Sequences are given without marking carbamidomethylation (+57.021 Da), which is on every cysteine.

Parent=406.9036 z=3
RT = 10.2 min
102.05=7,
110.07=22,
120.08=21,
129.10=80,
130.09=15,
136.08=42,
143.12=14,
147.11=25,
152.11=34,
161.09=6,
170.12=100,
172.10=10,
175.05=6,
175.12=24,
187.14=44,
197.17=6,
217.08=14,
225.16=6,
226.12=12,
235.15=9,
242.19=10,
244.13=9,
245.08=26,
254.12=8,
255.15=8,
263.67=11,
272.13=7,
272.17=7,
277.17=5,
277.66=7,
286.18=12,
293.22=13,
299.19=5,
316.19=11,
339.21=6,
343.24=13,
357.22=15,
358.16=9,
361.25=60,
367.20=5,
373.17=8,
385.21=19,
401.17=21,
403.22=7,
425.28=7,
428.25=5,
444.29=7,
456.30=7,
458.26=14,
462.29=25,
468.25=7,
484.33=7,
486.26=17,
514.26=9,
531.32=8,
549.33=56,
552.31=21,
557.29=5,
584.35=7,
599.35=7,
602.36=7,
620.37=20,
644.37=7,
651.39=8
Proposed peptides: {"LKDELASTK[+86.0368]K": 0.90}
PTMs: hydroxyisobutyrylation on K9
Formula: C53H95N13O19
Monoisotopic mass: 1217.6867 Da
Backbone bonds with an ion: 8 of 9
Protein match: B-cell receptor-associated protein 31 (Bcap31, Q61335)
Taxon: Mus musculus
Neutral mass: 1217.689 Da
Order taken from the database: L1-K2
Peak labels:
- 147.11: y1
- 361.25: y2
- 462.29: y3
- 549.33: y4
- 620.37: y5
- 242.19: b2
- 357.22: b3
- 486.26: b4
- 599.35: b5
- 129.10: y1-H2O
- 130.09: y1-NH3
- 343.24: y2-H2O
- 444.29: y3-H2O
- 531.32: y4-H2O
- 602.36: y5-H2O
- 225.16: b2-NH3
- 339.21: b3-H2O
- 468.25: b4-H2O
- 458.26: a4
- 358.16: int. DEL
- 373.17: int. KDE
- 102.05: imm(E)

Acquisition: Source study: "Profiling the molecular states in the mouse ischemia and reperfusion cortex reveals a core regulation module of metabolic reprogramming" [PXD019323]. The sample is from Mus musculus. Peptides were generated by digestion with trypsin. The fragmentation method was HCD, and the measurements were made on Q Exactive Plus.